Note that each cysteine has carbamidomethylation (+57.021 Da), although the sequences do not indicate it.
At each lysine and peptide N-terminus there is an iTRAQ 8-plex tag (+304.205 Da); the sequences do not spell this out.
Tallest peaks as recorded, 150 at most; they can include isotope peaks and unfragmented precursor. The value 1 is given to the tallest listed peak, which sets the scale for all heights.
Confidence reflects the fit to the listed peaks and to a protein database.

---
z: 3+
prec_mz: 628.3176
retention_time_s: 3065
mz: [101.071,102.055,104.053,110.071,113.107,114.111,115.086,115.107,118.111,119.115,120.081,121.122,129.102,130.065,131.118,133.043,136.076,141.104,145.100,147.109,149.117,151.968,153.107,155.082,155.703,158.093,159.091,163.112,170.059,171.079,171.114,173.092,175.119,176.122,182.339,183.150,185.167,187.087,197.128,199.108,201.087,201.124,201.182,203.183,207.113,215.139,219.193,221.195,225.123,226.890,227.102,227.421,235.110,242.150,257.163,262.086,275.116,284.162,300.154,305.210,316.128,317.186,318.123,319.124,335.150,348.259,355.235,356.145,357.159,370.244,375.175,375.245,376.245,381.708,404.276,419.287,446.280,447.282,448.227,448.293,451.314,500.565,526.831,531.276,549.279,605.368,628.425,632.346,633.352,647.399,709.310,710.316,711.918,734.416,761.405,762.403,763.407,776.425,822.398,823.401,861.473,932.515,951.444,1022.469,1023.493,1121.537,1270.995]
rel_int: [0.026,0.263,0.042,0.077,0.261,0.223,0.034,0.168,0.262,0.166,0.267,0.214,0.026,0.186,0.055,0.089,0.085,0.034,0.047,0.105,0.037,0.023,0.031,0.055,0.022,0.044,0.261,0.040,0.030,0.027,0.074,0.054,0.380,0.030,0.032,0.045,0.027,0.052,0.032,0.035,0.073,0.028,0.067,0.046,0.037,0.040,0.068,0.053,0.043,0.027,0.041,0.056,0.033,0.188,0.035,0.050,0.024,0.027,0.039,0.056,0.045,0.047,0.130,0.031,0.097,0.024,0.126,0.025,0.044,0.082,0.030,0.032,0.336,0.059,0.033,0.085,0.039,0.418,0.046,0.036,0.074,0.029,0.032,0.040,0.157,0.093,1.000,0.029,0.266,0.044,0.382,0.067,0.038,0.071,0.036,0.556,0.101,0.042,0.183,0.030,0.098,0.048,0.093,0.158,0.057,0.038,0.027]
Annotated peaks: imm. E (102.06), tag reporter (113.11), tag reporter (114.11), tag reporter (115.11), tag reporter (118.11), tag reporter (119.12), tag reporter (121.12), imm. C(cam) (133.04), y1-NH3 (158.09), imm. W (159.09), int. VA (171.11), int. AE-CO (173.09), y1 (175.12), y1+i (176.12), int. TL-H2O (197.13), int. AE (201.09), int. TL (215.14), int. CT (262.09), int. EVA (300.15), cleaved tag (305.21), int. WE (316.13), y2-NH3 (318.12), y2-NH3+i (319.12), y2 (335.15), a1 (348.26), b1 (376.25), a2 (419.29), b2 (447.28), y3 (448.23), y4-H2O (531.28), y4 (549.28), a3 (605.37), b3 (633.35), y5 (709.31), y5+i (710.32), a4 (734.42), b4 (762.40), b4+i (763.41), y6 (822.40), y6+i (823.40), b5 (861.47), b6 (932.52), y7 (951.44), y8 (1022.47), y9 (1121.54)
Candidates: {"AAWEVAEICTLCR": 0.99}
Modified residues: only the fixed ones | Elemental formula: C74[13C]7H131N22[15N]O24S2 | Calculated monoisotopic mass: 1881.9384 Da | Share of listed intensity explained: 60% | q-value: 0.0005 | Neutral mass: 1881.931 Da | Peptide ends: one end was not made by the enzyme | Residues the ladder does not order: none

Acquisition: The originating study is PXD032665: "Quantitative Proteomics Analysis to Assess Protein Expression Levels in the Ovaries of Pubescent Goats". The sample material stems from Capra hircus. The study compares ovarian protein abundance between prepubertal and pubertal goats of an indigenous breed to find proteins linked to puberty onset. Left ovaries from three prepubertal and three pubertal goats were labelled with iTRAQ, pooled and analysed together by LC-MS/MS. Recorded for this sample: strain: Anhui white goat; material: ovary; itraq mix: prepubertal and pubertal ovaries. Protease used: trypsin. Instrument used: Q Exactive HF.